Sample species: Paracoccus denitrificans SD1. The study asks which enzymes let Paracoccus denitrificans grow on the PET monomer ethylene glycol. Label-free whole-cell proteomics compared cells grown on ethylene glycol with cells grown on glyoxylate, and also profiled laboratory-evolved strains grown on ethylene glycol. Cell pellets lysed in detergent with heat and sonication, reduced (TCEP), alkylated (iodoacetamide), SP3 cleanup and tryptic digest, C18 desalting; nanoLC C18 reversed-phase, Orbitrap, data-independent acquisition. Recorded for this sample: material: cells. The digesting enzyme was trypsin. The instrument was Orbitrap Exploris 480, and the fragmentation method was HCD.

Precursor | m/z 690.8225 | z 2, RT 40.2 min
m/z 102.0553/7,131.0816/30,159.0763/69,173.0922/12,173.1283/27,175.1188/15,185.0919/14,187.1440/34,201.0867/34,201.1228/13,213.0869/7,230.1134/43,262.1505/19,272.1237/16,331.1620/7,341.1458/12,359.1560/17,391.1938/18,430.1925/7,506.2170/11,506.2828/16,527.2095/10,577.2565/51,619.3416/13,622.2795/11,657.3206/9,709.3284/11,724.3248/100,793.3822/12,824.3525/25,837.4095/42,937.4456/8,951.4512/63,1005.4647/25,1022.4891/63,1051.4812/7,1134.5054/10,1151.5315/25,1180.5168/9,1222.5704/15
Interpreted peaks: y6 = 724.3248 | b2 = 159.0763 | y8 = 951.4512 | y9 = 1022.4891 | y5 = 577.2565 | b3 = 230.1134 | y7 = 837.4095 | internal AE = 201.0867 | a2 = 131.0816 | y10 = 1151.5315 | y9-NH3 = 1005.4647 | y2 = 262.1505 | y3 = 391.1938 | b4 = 359.1560 | internal AAE = 272.1237 | y1 = 175.1188 | y11 = 1222.5704 | internal AE-CO = 173.0922 | b4-H2O = 341.1458 | y4 = 506.2170 | b6-NH3 = 527.2095 | y10-NH3 = 1134.5054 | b7 = 657.3206 | a4 = 331.1620 | immonium E = 102.0553 | b5 = 430.1925
Ranked matches: {"SAAEANLFADESR": "99%"}
Calculated mass: 1379.6317 Da; Precursor error: -0.9 ppm; Share of listed intensity explained: 78%; Backbone bonds with an ion: 11 of 12; Protein's organism: Paracoccus denitrificans; Precursor neutral mass: 1379.630 Da
Probably co-isolated: SIENIDGSGFADR, 2+, precursor 690.82. Ions: b2 = 201.1228 | y7 = 709.3284 | y8 = 824.3525 | y10 = 1051.4812 | y11 = 1180.5168